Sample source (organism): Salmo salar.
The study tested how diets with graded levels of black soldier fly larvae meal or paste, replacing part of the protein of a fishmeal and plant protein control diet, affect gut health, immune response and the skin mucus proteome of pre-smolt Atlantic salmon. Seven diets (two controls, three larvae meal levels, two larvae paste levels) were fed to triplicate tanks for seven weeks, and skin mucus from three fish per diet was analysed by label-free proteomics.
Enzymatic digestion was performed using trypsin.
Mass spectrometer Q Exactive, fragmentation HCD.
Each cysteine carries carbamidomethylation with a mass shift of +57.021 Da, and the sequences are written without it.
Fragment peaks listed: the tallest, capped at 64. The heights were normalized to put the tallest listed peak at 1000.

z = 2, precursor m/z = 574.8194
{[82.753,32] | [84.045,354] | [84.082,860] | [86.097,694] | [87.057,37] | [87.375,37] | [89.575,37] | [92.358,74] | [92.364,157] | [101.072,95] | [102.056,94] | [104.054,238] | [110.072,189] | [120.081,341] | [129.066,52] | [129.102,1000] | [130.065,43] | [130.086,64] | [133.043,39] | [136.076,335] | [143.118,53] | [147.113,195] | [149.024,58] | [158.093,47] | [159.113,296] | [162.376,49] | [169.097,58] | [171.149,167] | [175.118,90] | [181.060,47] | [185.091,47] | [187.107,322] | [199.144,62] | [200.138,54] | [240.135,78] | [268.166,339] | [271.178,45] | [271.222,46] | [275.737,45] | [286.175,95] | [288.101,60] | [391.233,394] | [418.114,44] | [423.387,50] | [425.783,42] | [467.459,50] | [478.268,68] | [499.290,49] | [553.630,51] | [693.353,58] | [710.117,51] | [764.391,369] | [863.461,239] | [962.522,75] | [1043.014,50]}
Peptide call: VSVVAQSSPFK, 0.99
Formula: C52H85N13O16
Theoretical neutral mass: 1147.6237 Da
Explained intensity: 61%
Bond coverage: 7 of 10
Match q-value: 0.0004
Organism: Salmo salar
Observed mass: 1147.624 Da
Residues whose order the peaks leave open: V1-S2, Q6-S7, P9-F10
Peak identities: 84.045 Imm-Q-NH3, 84.082 Imm-K-NH3, 101.072 Imm-Q, 120.081 Imm-F, 129.102 y1-H2O, 130.086 y1-NH3, 147.113 y1, 159.113 a2, 169.097 b2-H2O, 187.107 b2, 268.166 b3-H2O, 286.175 b3, 391.233 y3, 478.268 y4, 693.353 y6, 764.391 y7, 863.461 y8, 962.522 y9